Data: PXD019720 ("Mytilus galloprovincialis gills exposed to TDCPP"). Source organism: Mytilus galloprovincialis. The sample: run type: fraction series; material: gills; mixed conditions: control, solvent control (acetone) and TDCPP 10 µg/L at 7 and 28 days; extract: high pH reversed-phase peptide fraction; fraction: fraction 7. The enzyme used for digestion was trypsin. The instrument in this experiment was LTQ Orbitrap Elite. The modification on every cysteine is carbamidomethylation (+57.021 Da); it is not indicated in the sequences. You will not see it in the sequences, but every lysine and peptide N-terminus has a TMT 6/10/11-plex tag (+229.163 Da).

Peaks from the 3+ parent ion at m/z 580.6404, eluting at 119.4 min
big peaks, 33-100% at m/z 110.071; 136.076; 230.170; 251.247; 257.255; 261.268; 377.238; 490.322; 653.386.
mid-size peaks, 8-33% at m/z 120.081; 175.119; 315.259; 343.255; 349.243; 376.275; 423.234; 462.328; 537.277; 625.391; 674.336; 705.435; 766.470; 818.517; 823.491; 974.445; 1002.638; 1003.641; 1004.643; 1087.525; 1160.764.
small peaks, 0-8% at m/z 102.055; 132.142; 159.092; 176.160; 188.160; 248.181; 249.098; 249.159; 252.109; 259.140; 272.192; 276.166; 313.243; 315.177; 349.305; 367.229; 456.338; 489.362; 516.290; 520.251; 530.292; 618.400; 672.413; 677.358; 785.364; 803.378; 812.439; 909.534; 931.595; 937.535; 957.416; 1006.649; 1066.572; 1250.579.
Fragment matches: {"102.055": "immonium E", "110.071": "immonium H", "120.081": "immonium F", "136.076": "immonium Y", "175.119": "y1", "230.170": "intact tag", "252.109": "HN internal", "259.140": "y2-17", "276.166": "y2", "349.243": "a1", "377.238": "b1", "423.234": "y3", "462.328": "a2", "490.322": "b2", "520.251": "y4-17", "537.277": "y4", "625.391": "a3", "653.386": "b3", "674.336": "y5", "766.470": "b4", "785.364": "y6-18", "803.378": "y6", "823.491": "b5", "909.534": "a6", "937.535": "b6", "957.416": "y8-17", "974.445": "y8", "1066.572": "b7", "1087.525": "y9"}
Potential peptides: {"FIYLGNEHNFTR": "99%"}
Chemical formula: C78[13C]4H119N20[15N]O21 | Theoretical neutral mass: 1738.8994 Da | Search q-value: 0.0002 | Source protein: Guanine deaminase (MGAL_10B030235, A0A8B6HCR3) | Location: 294-305